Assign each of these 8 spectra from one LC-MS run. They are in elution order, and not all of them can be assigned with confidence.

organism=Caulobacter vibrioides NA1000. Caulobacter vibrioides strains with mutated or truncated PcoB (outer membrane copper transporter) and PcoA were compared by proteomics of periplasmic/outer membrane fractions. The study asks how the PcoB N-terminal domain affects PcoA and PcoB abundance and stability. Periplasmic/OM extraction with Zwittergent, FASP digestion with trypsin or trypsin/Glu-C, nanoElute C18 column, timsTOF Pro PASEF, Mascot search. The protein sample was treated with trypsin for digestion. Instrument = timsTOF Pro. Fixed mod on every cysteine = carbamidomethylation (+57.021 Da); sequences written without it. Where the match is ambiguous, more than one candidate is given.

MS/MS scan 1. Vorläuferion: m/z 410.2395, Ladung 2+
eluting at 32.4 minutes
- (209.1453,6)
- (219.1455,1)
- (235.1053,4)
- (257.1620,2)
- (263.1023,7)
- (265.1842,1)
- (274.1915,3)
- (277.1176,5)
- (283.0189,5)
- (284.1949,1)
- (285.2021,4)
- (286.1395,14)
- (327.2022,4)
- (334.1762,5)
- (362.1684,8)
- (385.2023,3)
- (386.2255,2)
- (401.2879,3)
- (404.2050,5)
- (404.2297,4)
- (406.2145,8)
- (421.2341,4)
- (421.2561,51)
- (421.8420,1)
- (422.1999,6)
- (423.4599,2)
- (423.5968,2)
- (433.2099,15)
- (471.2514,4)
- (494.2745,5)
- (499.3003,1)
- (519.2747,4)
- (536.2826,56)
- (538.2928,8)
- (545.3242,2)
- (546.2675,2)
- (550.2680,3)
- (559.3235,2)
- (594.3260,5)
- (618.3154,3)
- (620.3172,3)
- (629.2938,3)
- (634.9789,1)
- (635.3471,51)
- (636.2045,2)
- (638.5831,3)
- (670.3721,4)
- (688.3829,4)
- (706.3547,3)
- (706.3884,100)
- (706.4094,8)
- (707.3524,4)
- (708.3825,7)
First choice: IAVDFVR
Estimated confidence: 99%
Not ruled out: none
Modifications: none | Elemental formula: C38H62N10O10 | Bond coverage: 5 of 6 | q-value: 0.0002 | Residues the ladder does not order: V6-R7
What each peak is:
m/z 235.1053: int. DF-CO
m/z 257.1620: y2-NH3
m/z 263.1023: int. DF
m/z 274.1915: y2
m/z 284.1949: b3
m/z 286.1395: int. AVD
m/z 362.1684: int. VDF
m/z 404.2297: y3-NH3
m/z 421.2561: y3
m/z 433.2099: int. AVDF
m/z 536.2826: y4
m/z 618.3154: y5-NH3
m/z 635.3471: y5
m/z 688.3829: y6-H2O
m/z 706.3884: y6

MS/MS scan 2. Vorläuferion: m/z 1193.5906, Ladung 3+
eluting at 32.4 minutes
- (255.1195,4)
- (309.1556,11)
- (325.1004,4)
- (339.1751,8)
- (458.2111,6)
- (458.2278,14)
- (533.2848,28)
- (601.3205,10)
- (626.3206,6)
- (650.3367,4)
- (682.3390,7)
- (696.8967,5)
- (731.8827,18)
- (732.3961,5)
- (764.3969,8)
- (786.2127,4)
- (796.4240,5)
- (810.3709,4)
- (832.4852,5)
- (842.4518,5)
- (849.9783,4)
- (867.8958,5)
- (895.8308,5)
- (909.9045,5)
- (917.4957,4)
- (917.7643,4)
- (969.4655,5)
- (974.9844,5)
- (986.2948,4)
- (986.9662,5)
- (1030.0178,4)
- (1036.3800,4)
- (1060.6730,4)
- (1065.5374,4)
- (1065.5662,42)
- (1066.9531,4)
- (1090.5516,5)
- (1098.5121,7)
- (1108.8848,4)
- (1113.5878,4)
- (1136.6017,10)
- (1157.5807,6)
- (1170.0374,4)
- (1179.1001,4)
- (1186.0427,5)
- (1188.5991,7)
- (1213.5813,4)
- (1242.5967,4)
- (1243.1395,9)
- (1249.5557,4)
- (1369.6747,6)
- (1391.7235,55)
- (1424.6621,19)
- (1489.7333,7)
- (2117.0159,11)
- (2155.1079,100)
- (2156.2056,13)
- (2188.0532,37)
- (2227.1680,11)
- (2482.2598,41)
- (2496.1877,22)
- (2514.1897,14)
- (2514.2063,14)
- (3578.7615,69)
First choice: SQELPAGSAQEPASAPPELQGAAPASAPPAAQPAQSAK
Estimated confidence: 90%
Not ruled out: none
Modifications: none | Elemental formula: C153H244N44O55 | Bond coverage: 12 of 37 | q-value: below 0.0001 | Residues the ladder does not order: S1-L4, P5-A6, G7-A9, P12-S14, P16-A22, P24-S26, P28-Q32, P33-K38
What each peak is:
m/z 458.2278: b4
m/z 533.2848: y11^2
m/z 601.3205: y6
m/z 626.3206: b6
m/z 731.8827: y16^2
m/z 969.4655: b10
m/z 1065.5662: y11
m/z 1098.5121: b11
m/z 1113.5878: y24^2
m/z 1136.6017: y12
m/z 1249.5557: b13-NH3
m/z 1369.6747: y29^2
m/z 1391.7235: y15
m/z 1424.6621: b15
m/z 2117.0159: b22
m/z 2155.1079: y23
m/z 2188.0532: b23
m/z 2496.1877: b27-H2O
m/z 2514.2063: b27
m/z 3578.7615: p

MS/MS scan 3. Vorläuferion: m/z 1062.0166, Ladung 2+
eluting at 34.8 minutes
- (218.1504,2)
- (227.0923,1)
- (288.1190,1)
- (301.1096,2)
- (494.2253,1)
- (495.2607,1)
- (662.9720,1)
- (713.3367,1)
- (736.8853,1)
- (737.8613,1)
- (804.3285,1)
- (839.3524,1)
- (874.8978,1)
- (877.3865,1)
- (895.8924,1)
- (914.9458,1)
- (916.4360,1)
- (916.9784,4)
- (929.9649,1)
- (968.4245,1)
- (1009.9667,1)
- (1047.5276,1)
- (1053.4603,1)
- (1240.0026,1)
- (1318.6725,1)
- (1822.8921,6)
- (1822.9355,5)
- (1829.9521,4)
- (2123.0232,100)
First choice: NGEPTSVEPGDKEVSGFVFK
Estimated confidence: 60%
Not ruled out: none
What each peak is:
m/z 301.1096: b3
m/z 968.4245: b10
m/z 1822.9355: y17
m/z 2123.0232: p

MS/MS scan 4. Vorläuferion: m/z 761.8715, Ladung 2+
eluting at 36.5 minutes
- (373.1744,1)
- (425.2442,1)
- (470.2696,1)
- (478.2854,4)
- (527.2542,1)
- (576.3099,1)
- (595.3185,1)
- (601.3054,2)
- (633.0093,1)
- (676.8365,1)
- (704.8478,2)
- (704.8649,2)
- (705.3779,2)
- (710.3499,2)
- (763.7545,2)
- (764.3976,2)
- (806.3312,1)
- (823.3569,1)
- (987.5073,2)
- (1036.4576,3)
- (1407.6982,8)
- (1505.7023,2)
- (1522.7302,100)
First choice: DGALIMVDDDRFR
Estimated confidence: 90%
Not ruled out: none
Modifications: none | Elemental formula: C64H103N19O22S | Bond coverage: 5 of 12 | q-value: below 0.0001 | Residues the ladder does not order: G2-I5, R11-R13
What each peak is:
m/z 470.2696: b5
m/z 478.2854: y3
m/z 601.3054: b6
m/z 806.3312: y6-NH3
m/z 823.3569: y6
m/z 1036.4576: y8-NH3
m/z 1407.6982: y12
m/z 1522.7302: p

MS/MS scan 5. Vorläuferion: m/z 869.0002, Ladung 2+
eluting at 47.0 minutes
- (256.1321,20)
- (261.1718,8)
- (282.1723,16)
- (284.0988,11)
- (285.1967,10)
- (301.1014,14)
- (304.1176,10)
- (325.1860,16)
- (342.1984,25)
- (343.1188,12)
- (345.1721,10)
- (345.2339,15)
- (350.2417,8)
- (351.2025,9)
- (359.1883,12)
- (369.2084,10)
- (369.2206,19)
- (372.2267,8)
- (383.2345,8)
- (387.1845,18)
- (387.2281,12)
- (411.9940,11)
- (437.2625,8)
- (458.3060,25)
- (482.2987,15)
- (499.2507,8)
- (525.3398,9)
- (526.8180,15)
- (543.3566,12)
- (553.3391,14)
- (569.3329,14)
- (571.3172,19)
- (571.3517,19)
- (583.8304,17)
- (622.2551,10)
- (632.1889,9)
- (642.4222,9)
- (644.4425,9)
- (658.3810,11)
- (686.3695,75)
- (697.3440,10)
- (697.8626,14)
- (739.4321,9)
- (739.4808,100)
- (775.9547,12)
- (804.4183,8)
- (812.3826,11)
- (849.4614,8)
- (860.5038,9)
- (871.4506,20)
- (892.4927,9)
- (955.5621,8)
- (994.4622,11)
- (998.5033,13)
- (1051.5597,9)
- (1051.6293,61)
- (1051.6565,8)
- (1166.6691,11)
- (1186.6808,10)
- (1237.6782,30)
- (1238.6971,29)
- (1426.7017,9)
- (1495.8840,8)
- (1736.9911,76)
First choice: VSLSLADPSQPAIILGR
Estimated confidence: 99%
Not ruled out: none
Modifications: none | Elemental formula: C77H133N21O24 | Bond coverage: 8 of 16 | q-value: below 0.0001 | Residues the ladder does not order: V1-S2, L3-S4, P8-Q10, A12-I13, I14-R17
What each peak is:
m/z 369.2084: b4-H2O
m/z 387.1845: int. SLAD
m/z 387.2281: b4
m/z 458.3060: y4
m/z 482.2987: b5-H2O
m/z 553.3391: b6-H2O
m/z 571.3517: b6
m/z 583.8304: y11^2
m/z 642.4222: y6
m/z 658.3810: a7
m/z 686.3695: b7
m/z 739.4808: y7
m/z 775.9547: y15^2
m/z 998.5033: b10
m/z 1051.6293: y10
m/z 1166.6691: y11
m/z 1237.6782: y12
m/z 1736.9911: p

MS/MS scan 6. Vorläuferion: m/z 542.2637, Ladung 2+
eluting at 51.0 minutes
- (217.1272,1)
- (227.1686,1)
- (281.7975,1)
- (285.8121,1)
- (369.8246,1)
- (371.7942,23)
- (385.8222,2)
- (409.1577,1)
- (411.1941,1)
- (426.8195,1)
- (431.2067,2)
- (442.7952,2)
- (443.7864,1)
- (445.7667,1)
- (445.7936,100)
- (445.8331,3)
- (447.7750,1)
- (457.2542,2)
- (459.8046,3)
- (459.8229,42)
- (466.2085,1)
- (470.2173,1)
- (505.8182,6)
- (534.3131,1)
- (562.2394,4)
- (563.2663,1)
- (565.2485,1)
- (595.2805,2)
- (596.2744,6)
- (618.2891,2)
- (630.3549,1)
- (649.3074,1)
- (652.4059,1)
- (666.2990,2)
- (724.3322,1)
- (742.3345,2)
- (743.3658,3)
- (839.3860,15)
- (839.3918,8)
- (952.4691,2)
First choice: MLPFWMMK
Estimated confidence: 90%
Not ruled out: none
Modifications: none | Elemental formula: C52H78N10O9S3 | Bond coverage: 4 of 7 | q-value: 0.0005 | Residues the ladder does not order: W5-K8
What each peak is:
m/z 595.2805: y4
m/z 742.3345: y5
m/z 839.3918: y6
m/z 952.4691: y7

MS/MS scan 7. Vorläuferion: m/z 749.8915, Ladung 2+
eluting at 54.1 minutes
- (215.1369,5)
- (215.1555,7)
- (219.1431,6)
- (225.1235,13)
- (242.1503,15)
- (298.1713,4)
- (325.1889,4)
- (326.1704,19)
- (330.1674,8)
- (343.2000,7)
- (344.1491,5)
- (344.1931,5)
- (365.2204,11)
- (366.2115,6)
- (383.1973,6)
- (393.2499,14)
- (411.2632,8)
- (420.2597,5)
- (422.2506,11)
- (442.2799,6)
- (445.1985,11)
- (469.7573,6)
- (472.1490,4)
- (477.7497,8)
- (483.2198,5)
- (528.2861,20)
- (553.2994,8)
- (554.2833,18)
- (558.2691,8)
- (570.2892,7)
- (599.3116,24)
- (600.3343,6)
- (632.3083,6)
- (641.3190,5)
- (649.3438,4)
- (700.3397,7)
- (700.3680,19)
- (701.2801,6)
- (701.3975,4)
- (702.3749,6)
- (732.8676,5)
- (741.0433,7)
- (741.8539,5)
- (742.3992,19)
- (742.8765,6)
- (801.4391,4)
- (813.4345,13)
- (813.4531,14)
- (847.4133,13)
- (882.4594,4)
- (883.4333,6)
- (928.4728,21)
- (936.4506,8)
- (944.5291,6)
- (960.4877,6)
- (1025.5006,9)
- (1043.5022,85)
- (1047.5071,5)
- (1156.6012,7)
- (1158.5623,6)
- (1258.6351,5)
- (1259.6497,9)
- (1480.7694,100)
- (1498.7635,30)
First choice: QLTLDDLTAYFAK
Estimated confidence: 99%
Not ruled out: none
Modifications: none | Elemental formula: C69H107N15O22 | Bond coverage: 9 of 12 | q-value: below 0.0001 | Residues the ladder does not order: Q1-L2, F11-K13
What each peak is:
m/z 225.1235: b2-NH3
m/z 242.1503: b2
m/z 325.1889: b3-H2O
m/z 326.1704: b3-NH3
m/z 330.1674: int. TLD
m/z 343.2000: b3
m/z 344.1491: int. LDD
m/z 365.2204: y3
m/z 528.2861: y4
m/z 553.2994: b5-H2O
m/z 554.2833: b5-NH3
m/z 570.2892: y10-NH3^2
m/z 599.3116: y5
m/z 700.3680: y6
m/z 813.4531: y7
m/z 882.4594: b8-H2O
m/z 883.4333: b8-NH3
m/z 928.4728: y8
m/z 1025.5006: y9-H2O
m/z 1043.5022: y9
m/z 1156.6012: y10

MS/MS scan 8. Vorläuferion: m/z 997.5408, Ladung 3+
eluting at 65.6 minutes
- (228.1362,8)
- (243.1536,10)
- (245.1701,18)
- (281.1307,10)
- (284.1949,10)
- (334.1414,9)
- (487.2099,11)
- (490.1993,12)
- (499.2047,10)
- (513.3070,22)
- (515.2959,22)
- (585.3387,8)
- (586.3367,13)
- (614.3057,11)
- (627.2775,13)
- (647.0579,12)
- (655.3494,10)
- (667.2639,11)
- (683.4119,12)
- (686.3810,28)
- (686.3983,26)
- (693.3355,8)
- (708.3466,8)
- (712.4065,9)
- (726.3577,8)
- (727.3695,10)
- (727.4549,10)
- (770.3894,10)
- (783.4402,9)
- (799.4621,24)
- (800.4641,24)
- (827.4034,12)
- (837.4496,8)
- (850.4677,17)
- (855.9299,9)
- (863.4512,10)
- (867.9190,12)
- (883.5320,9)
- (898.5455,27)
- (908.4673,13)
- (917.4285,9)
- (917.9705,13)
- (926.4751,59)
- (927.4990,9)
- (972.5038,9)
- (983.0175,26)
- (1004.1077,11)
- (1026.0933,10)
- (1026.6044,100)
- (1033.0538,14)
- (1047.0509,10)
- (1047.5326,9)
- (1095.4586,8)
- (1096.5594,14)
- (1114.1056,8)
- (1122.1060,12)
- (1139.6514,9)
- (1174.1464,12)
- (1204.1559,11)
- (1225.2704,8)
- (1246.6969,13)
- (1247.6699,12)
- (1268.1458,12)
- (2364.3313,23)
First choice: YSTFGAVEEEILKADVVIGAVLTAGAAAPK
Estimated confidence: 90%
Not ruled out: none
Modifications: none | Elemental formula: C136H220N32O43 | Bond coverage: 11 of 29 | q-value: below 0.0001 | Residues the ladder does not order: Y1-F4, G5-A6, E10-D15, G19-A20, A24-K30
What each peak is:
m/z 228.1362: int. GAV
m/z 334.1414: b3-H2O
m/z 585.3387: y7
m/z 627.2775: b6
m/z 686.3810: y8
m/z 708.3466: b7-H2O
m/z 726.3577: b7
m/z 799.4621: y9
m/z 800.4641: y9 13C
m/z 827.4034: b15^2
m/z 867.9190: b16-H2O^2
m/z 898.5455: y10
m/z 917.9705: b17-NH3^2
m/z 926.4751: b17^2
m/z 983.0175: b18^2
m/z 1004.1077: y21^2
m/z 1026.6044: y12
m/z 1047.0509: b20^2
m/z 1095.4586: b10-H2O
m/z 1096.5594: b21^2
m/z 1174.1464: y24-NH3^2
m/z 1246.6969: y26^2
m/z 2364.3313: y24